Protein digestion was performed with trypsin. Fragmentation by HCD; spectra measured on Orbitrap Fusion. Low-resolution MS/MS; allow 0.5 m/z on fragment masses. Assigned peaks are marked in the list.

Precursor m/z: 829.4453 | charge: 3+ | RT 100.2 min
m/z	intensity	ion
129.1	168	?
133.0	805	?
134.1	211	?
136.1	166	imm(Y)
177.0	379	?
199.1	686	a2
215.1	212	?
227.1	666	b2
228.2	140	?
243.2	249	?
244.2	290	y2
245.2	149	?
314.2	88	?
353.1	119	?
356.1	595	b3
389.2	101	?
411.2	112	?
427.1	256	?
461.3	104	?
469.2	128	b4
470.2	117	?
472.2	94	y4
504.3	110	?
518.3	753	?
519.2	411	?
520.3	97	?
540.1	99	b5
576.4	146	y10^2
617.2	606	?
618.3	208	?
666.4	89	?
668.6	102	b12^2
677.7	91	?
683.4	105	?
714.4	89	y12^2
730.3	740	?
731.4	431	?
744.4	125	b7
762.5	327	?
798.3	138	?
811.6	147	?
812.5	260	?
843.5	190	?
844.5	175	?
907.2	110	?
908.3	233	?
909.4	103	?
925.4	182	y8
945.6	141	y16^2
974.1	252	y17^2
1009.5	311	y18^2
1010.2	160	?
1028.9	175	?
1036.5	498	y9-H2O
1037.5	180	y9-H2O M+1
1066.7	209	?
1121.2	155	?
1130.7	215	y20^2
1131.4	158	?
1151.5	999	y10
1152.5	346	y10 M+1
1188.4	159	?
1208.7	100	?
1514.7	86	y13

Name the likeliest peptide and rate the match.
ILELAGFLDSYIPEPERAIDKP (0.99)

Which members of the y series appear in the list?
y2, y4, y8, y10, y12, y13, y16, y17, y18 and y20.

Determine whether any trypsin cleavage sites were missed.
1 skipped, after R17.

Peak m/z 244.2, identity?
The ion y2 accounts for m/z 244.2: the last 2 residues (KP), charge 1+.